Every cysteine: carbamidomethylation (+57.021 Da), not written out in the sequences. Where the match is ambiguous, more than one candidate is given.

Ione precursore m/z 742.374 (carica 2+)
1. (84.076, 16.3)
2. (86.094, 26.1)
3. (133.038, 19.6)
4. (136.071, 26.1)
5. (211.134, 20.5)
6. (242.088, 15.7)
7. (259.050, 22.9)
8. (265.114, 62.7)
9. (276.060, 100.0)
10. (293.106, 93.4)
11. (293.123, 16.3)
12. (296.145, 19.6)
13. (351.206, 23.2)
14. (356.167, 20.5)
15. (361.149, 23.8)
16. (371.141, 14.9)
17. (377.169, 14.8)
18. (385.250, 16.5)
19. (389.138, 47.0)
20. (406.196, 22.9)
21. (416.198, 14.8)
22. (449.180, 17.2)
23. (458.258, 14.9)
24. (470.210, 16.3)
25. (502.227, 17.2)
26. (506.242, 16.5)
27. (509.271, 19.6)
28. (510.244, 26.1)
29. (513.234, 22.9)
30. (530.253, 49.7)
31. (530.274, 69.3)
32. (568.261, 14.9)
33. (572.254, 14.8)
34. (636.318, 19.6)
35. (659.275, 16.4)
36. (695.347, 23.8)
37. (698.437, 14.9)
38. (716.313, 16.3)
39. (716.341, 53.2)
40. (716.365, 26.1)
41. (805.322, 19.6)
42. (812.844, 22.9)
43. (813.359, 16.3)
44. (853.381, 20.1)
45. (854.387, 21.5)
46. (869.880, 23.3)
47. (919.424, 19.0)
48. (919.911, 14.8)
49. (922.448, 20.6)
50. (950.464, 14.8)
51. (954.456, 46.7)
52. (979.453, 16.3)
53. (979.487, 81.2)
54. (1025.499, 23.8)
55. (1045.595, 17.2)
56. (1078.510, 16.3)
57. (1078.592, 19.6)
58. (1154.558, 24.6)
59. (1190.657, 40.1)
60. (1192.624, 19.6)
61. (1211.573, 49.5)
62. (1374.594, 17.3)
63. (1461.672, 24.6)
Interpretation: YEIVGNLGEGTFGK
Confidence: 0.90
Runners-up: -
Mods: none; Share of listed intensity explained: 17%; Bonds covered: 6 of 13; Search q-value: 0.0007; Protein's organism: Homo sapiens
Fragment ions:
imm L/I: 86.094
a2: 265.114
y3: 351.206
b3: 406.196
y5: 509.271
y7: 695.347
y9: 922.448
y10: 979.487

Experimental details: organism=Homo sapiens. Conditions of this sample: strain: induced pluripotent stem cell line 606A1, passage 46; material: cell lysate. Digested with trypsin. Mass spectrometer used: TripleTOF 5600.